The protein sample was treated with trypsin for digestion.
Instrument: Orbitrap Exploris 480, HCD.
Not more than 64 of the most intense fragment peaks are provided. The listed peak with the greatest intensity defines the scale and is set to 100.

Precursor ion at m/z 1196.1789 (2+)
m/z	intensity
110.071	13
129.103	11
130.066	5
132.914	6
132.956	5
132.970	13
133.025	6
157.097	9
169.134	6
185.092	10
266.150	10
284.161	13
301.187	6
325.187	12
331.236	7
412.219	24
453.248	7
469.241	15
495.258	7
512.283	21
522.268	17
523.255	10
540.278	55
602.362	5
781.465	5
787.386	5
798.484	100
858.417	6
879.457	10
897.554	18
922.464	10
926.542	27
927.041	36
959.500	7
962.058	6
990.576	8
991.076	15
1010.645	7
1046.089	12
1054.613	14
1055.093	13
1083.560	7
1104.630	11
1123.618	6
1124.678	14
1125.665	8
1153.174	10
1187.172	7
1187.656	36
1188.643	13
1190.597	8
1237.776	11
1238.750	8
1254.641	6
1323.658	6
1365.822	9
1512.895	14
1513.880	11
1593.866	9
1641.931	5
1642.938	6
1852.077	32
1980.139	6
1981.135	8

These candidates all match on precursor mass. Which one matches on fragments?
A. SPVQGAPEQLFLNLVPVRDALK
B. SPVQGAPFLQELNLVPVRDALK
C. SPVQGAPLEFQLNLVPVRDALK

C, i.e. SPVQGAPLEFQLNLVPVRDALK.

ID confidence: confident, 99%
Peak labels: 798.484 is y7; 540.278 is b6; 927.041 is y16 2+ isotope; 1187.656 is prec-NH3 2+; 1852.077 is y16; 926.542 is y16 2+; 412.219 is b4; 512.283 is a6; 897.554 is y8; 522.268 is b6-H2O; 991.076 is y18 2+ isotope; 469.241 is b5; 1124.678 is y10; 1512.895 is y13; 284.161 is b3; 1046.089 is y19-NH3 2+; 325.187 is PVQ internal; 129.103 is y1-H2O; 1237.776 is y11; 185.092 is b2; 523.255 is b6-NH3; 266.150 is b3-H2O; 879.457 is b9; 1593.866 is b15; 1365.822 is y12; 157.097 is a2; 990.576 is y18 2+; 1981.135 is y18 isotope; 331.236 is y3; 1010.645 is y9; 1187.172 is prec-H2O 2+; 453.248 is PVQGA internal; 962.058 is y17 2+; 1642.938 is y14 isotope; 1980.139 is y18; 781.465 is y7-NH3; 1641.931 is y14; 602.362 is y5